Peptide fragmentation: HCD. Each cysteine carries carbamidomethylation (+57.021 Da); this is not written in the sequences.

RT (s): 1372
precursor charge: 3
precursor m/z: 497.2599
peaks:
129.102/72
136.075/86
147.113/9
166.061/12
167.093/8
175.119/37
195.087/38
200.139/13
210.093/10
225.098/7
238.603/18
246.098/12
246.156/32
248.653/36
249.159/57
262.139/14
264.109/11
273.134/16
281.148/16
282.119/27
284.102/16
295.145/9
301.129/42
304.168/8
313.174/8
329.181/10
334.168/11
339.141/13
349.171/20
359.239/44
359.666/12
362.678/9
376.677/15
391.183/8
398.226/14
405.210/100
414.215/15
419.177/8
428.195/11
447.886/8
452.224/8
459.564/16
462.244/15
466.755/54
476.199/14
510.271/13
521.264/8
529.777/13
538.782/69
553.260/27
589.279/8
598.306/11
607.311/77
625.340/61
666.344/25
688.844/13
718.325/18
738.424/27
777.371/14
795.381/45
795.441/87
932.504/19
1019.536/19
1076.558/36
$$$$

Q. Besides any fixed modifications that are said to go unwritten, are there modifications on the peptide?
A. No modifications to list.

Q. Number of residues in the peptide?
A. 13 residues.

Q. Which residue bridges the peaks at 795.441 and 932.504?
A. A difference of 137.063 is observed; it matches histidine (H), residue mass 137.059.

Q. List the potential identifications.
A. IYHGSHGLEHIAR
Posterior probability: 99%

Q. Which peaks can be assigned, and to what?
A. y1 at 175.119, y2 at 246.156, y3 at 359.239, y4++ at 248.653, y5 at 625.340, y5++ at 313.174, y6 at 738.424, y7 at 795.441, y7++ at 398.226, y8 at 932.504, y8++ at 466.755, y9 at 1019.536, y9++ at 510.271, y10 at 1076.558, y10++ at 538.782, y11++ at 607.311, y11+++ at 405.210, y12++ at 688.844, y12+++ at 459.564, b3 at 414.215, b7++ at 376.677, y5-H2O++ at 304.168, y10-H2O++ at 529.777, y11-H2O++ at 598.306, a2 at 249.159, int. HG-CO at 167.093, int. HG at 195.087, int. SH at 225.098, int. HGS-H2O at 264.109, int. YH-CO at 273.134, int. HGS at 282.119, int. YH at 301.129, int. GSHG at 339.141, int. HGSH at 419.177, imm(Y) at 136.075